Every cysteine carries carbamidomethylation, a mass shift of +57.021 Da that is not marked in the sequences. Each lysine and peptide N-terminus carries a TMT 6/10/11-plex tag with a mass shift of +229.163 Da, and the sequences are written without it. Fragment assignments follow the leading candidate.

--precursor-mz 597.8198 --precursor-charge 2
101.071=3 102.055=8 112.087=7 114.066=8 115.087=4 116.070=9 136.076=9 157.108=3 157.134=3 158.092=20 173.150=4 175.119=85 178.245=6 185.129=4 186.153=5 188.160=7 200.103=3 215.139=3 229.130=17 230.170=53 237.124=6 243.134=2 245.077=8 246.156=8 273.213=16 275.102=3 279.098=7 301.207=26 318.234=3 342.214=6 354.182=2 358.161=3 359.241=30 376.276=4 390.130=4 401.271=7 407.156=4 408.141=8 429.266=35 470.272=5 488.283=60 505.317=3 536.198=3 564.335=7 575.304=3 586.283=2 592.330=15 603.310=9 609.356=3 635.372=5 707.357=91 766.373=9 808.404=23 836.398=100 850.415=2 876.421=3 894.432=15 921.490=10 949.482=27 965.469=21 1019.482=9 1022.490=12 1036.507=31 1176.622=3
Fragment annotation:
175.119 y1 +R
246.156 y2 +A
359.241 y3 +L
488.283 y4 +E
603.310 y5 +D
766.373 y6 +Y
894.432 y7 +Q
301.207 b1 +A
429.266 b2 +Q
592.330 b3 +Y
707.357 b4 +D
836.398 b5 +E
949.482 b6 +L
157.108 y1-H2O
158.092 y1-NH3
229.130 y2-NH3
342.214 y3-NH3
470.272 y4-H2O
586.283 y5-NH3
876.421 y7-H2O
575.304 b3-NH3
273.213 a1
401.271 a2
564.335 a3
808.404 a5
921.490 a6
157.134 LA-CO internal
185.129 LA internal
215.139 EL-CO internal
243.134 EL internal
245.077 DE internal
279.098 YD internal
358.161 DEL internal
390.130 YDE-H2O internal
407.156 QYD internal
408.141 YDE internal
536.198 QYDE internal
101.071 Q immonium
102.055 E immonium
112.087 R-NH3 immonium
136.076 Y immonium
230.170 intact tag
Possible peptides:
1. AQYDELAR: confident
Modified residues: only the fixed ones
Formula: C49[13C]4H84N13[15N]O17
Precursor mass error: +0.6 ppm
Organism: Homo sapiens

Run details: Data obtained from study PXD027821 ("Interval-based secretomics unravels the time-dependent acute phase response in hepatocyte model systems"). Species sampled: Homo sapiens. The study measures time-resolved protein secretion of the hepatocyte cell lines HepG2 and HepaRG after acute-phase stimulation with IL1b or IL6, using short serum-free collection windows over several days. It also tests ADAM and matrix metalloprotease inhibitors, such as TAPI-0, for their effect on cell surface shedding. Samples were multiplexed with TMT labels. Recorded for this sample: material: secretome (cell culture supernatant). The peptides result from digestion with trypsin. Measured on Q Exactive.